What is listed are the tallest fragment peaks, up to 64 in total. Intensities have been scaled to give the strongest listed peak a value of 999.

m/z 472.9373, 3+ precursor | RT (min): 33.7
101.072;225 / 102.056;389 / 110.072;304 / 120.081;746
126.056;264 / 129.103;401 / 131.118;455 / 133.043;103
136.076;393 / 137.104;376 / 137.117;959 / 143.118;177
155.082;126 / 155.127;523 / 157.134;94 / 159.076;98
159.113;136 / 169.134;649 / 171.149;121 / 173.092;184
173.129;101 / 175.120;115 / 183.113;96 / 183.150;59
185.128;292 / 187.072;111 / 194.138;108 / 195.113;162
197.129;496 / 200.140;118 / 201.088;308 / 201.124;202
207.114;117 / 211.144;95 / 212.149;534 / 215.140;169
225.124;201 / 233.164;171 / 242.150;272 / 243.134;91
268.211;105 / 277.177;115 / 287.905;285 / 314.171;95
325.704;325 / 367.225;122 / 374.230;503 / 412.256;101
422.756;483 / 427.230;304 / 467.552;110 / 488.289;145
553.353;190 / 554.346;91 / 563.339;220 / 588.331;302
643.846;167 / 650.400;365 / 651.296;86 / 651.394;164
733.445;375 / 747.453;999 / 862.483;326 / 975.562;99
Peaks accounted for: none made
Possible peptides: no reliable match
Measured neutral mass: 1415.790 Da

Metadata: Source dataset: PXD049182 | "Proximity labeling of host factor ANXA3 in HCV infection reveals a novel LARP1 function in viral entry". The study looks for host proteins near annexin A3 (ANXA3) in hepatitis C virus-infected hepatoma cells, using BioID2 proximity labeling with SILAC quantification. ANXA3-BioID2 or BioID2-only cells, HCV-infected or uninfected, were biotin-labeled. Recorded for this sample: organism: Homo sapiens; hepatitis C virus; strain: Huh7.5; material: cell lysate streptavidin pull-down; extract: biotinylated proteins, streptavidin enrichment, in-gel trypsin digest. Enzymatic digestion was performed using trypsin. Spectra were acquired by HCD fragmentation; the instrument was Q Exactive.